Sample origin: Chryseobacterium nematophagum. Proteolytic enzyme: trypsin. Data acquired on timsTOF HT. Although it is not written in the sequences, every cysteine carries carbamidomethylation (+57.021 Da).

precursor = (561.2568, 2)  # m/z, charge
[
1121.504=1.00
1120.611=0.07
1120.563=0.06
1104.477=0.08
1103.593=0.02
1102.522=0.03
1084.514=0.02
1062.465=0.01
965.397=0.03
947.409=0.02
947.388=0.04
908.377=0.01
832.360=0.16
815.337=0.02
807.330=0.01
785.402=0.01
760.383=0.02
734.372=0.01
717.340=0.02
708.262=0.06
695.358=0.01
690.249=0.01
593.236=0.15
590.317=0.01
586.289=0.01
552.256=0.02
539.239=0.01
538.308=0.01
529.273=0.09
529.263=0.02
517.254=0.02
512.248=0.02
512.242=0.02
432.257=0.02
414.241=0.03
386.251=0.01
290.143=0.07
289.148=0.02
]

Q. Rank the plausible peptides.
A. RGTVN(+0.98)GMDDR
Assignment confidence: 0.99

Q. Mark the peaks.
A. 290.143 -> y2, 593.236 -> y5, 708.262 -> y6, 807.330 -> y7, 908.377 -> y8, 965.397 -> y9, 414.241 -> b4, 529.273 -> b5, 586.289 -> b6, 717.340 -> b7, 832.360 -> b8, 947.388 -> b9, 690.249 -> y6-H2O, 512.248 -> b5-NH3, 815.337 -> b8-NH3, 386.251 -> a4, 1121.504 -> precursor

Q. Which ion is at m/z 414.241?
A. m/z 414.241 is labelled b4, which refers to the first 4 residues (RGTV), charge 1+.

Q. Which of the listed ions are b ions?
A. b4, b5, b6, b7, b8 and b9.